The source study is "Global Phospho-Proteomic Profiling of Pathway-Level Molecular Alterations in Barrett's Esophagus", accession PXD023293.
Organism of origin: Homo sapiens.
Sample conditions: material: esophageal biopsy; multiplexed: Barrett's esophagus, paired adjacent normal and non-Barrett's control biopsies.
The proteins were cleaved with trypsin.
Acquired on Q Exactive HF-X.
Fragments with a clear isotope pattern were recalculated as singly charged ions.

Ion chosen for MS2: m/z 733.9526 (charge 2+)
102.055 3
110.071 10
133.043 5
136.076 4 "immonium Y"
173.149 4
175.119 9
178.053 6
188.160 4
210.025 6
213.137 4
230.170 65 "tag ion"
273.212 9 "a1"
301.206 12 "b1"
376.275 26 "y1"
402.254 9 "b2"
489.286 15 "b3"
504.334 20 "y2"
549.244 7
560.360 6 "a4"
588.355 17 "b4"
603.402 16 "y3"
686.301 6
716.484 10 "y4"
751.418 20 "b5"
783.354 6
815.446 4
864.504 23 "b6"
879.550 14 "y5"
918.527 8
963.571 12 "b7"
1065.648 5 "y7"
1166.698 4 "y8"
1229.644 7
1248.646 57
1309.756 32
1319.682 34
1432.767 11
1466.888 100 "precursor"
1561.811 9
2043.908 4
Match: (+229.16)-ATSVYLVQK(+229.16)
Conf.: firm
PTMs: a TMT 6/10/11-plex tag on the N-terminus and a TMT 6/10/11-plex tag on K9; Calculated monoisotopic mass: 1465.8910 Da; Bonds covered: 8 of 8; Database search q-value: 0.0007